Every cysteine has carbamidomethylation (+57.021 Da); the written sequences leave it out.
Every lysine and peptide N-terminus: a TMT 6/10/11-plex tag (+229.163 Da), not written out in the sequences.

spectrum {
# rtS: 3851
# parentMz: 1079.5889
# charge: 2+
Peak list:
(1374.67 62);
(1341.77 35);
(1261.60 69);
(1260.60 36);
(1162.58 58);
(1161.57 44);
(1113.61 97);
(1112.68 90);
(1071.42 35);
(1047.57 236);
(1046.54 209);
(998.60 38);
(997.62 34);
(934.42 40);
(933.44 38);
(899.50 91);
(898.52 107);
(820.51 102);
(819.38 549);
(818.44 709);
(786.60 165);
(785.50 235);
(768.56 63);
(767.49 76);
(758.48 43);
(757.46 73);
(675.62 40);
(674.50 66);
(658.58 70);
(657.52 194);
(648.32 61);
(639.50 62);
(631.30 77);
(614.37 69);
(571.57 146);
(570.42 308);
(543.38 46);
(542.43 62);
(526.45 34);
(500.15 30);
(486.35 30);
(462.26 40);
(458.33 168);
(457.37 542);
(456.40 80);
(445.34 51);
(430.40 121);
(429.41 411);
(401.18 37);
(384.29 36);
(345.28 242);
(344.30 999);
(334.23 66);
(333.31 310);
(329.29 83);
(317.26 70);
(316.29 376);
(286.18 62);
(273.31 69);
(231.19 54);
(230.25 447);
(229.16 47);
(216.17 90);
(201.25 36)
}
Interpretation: NILSQIVDIDGIWEGTR [99%]
Mods: only the fixed ones
Elemental formula: C93[13C]4H157N24[15N]O30
Calculated mass: 2157.1633 Da
Intensity explained: 60%
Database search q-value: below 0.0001
Neutral mass: 2157.163 Da
Peaks accounted for: [(316.29, "a1"), (333.31, "y3"), (344.30, "b1"), (429.41, "a2"), (457.37, "b2"), (458.33, "b2+i"), (462.26, "y4"), (542.43, "a3"), (570.42, "b3"), (571.57, "b3+i"), (631.30, "y5-NH3"), (639.50, "b4-H2O"), (648.32, "y5"), (657.52, "b4"), (658.58, "b4+i"), (757.46, "a5"), (767.49, "b5-H2O"), (785.50, "b5"), (818.44, "y7"), (898.52, "b6"), (933.44, "y8"), (997.62, "b7"), (1046.54, "y9"), (1112.68, "b8"), (1161.57, "y10"), (1260.60, "y11")]

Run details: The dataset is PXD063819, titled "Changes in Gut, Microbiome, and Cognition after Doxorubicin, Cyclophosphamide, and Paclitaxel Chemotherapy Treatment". Organism: Mus musculus. The protease here was trypsin. Analysis was carried out on Orbitrap Eclipse. Fragment masses are of low resolution, good to about 0.5 m/z.